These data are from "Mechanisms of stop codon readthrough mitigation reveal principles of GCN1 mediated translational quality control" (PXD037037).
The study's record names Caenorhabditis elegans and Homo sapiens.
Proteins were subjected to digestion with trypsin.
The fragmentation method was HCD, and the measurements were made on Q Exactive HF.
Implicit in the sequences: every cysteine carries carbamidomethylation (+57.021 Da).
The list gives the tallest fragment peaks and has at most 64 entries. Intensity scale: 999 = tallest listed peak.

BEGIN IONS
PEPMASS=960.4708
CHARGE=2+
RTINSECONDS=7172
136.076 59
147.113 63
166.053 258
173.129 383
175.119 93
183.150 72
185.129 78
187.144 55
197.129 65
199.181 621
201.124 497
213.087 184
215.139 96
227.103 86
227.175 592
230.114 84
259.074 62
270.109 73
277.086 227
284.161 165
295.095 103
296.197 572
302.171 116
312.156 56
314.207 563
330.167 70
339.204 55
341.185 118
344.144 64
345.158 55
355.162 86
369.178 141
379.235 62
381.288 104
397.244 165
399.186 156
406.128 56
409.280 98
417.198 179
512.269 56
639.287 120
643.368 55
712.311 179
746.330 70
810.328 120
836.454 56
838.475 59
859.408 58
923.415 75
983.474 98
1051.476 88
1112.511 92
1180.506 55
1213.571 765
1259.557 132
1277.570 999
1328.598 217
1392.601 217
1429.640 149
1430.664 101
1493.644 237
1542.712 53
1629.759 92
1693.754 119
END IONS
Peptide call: LLSLTDPEQLRETEEM[Oxidation]
Estimated confidence: 99%
Other possibilities: none in contention
PTMs: oxidation on M16
Molecular formula: C80H134N20O32S
Theoretical neutral mass: 1918.9194 Da
Mass error: +4.0 ppm
Bonds covered: 11 of 15
Source protein: Endoplasmin homolog (enpl-1, Q22235)
Organism: Caenorhabditis elegans
Precursor neutral mass: 1918.927 Da
Stretches of unproven order: R11-E14
Fragment annotation:
ion	m/z
y_1	166.053
int(LS-CO)	173.129
int(LT-CO)	187.144
int(LT-H2O)	197.129
a_2	199.181
int(LS)	201.124
int(DP)	213.087
int(LT)	215.139
int(PE)	227.103
b_2	227.175
y_2-H2O	277.086
int(SLT-H2O)	284.161
y_2	295.095
b_3-H2O	296.197
int(SLT)	302.171
int(LTD-H2O)	312.156
b_3	314.207
int(LTD)	330.167
int(PEQ)	355.162
y_3-H2O	406.128
b_4-H2O	409.280
int(SLTD)	417.198
y_10++	639.287
b_6	643.368
y_6-CH4SO	746.330
y_6	810.328
y_7	923.415
y_8	1051.476
y_9	1180.506
y_10-CH4SO	1213.571
y_10-H2O	1259.557
y_10	1277.570
y_11-CH4SO	1328.598
y_11	1392.601
y_12-CH4SO	1429.640
y_12	1493.644
y_14-CH4SO	1629.759
y_14	1693.754